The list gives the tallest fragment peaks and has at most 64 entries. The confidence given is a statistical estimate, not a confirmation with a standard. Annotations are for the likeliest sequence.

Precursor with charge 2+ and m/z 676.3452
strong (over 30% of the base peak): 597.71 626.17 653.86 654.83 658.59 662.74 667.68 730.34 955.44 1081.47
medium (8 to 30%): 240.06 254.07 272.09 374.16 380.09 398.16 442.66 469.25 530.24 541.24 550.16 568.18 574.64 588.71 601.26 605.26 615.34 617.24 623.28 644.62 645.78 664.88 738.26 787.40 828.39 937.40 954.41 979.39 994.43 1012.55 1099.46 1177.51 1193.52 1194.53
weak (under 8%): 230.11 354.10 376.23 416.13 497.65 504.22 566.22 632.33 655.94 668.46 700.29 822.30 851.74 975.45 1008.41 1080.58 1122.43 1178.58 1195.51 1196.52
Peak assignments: y6++ (376.23) | y7 +A (822.30) | y9 +GE (1008.41) | b3 +(+229.16)-NGE (530.24) | b4 +A (601.26) | b5 +V (700.29) | b6 +Q (828.39) | b7 +F (975.45) | b9 +SD (1177.51) | y2-H2O (272.09) | precursor-H2O++ (667.68) | b9 M+1 (1178.58)
Leading candidate: (+229.16)-NGEAVQFSDR
Probability: 90%
Modifications: a TMT 6/10/11-plex tag on the N-terminus
Monoisotopic mass: 1350.6731 Da
Share of listed intensity explained: 18%
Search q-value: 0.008
From protein: ADAMTS-like protein 1 (Adamtsl1, Q8BLI0)
Precursor neutral mass: 1350.676 Da
Stretches of unproven order: G2-E3, S8-D9

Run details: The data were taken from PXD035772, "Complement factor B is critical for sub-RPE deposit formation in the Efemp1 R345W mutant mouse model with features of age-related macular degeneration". Sample origin: Mus musculus. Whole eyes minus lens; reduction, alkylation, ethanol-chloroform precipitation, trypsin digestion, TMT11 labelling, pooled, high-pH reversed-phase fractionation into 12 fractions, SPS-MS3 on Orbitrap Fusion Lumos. Proteins were digested with trypsin. Fragmentation: CID; instrument: Orbitrap Fusion Lumos. Expect fragment mass errors of up to 0.5 m/z.